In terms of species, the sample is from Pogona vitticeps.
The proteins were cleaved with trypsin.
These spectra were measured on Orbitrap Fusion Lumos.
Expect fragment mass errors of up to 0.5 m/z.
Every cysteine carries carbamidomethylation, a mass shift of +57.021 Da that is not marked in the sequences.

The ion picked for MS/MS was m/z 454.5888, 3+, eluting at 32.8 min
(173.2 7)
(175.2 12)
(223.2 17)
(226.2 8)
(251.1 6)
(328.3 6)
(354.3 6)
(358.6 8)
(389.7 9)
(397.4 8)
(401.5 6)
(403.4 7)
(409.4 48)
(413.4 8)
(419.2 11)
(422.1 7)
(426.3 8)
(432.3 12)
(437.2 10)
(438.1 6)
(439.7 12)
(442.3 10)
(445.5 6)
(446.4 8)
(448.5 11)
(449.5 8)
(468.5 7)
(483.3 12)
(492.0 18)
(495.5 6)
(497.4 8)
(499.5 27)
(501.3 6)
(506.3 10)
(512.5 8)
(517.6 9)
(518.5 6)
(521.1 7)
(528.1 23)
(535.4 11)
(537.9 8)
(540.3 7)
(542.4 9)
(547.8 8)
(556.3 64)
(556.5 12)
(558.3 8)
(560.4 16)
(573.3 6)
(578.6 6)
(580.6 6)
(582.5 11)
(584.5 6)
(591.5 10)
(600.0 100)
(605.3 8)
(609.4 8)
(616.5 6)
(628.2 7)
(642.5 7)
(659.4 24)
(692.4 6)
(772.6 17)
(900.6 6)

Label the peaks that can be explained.
175.2 (y1 +R), 432.3 (y3 +KE), 560.4 (y4 +K), 659.4 (y5 +V), 772.6 (y6 +I), 900.6 (y7 +Q), 499.5 (y8^2+ +P), 528.1 (y9^2+ +G), 556.3 (y10^2+ +G), 600.0 (y11^2+ +S), 251.1 (b2 +YS), 542.4 (y4-H2O), 223.2 (a2)

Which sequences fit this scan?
{"YSGGPQIVKKER": "secure"}